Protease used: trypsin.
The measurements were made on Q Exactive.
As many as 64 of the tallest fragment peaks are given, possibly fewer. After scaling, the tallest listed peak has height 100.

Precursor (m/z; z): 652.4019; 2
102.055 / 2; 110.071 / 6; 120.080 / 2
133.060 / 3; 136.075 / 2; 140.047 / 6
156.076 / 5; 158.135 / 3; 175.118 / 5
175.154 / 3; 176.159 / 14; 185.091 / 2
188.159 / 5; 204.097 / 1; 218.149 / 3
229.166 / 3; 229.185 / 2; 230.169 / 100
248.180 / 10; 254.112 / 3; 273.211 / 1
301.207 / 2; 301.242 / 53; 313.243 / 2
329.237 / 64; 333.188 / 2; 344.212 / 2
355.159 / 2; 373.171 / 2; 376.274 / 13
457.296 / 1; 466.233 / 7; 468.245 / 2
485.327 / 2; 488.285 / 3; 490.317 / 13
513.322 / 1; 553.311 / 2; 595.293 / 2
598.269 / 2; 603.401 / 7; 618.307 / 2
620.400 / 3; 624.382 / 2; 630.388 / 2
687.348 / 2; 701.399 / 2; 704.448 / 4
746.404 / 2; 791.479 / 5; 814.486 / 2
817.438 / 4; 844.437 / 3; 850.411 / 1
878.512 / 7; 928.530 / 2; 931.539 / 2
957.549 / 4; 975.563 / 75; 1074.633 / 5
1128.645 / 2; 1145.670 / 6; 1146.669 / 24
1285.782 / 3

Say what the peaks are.
376.274	y1 +K(+229.16)
490.317	y2 +N
603.401	y3 +L
704.448	y4 +T
791.479	y5 +S
878.512	y6 +S
975.563	y7 +P
488.285	y7(2+)
329.237	b1 +(+229.16)-V
513.322	b3 +PS
701.399	b5 +ST
814.486	b6 +L
928.530	b7 +N
344.212	y4-NH3(2+)
957.549	y7-H2O
301.242	a1
485.327	a3
185.091	internal PS
373.171	internal PSST
230.169	tag ion

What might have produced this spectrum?
(+229.16)-VPSSTLNK(+229.16)
ID confidence: confident

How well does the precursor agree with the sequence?
m/z (calc) = 652.4029; error = -1.6 ppm.

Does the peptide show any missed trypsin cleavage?
No site was missed.

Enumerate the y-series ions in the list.
y1, y2, y3, y4, y5, y6 and y7.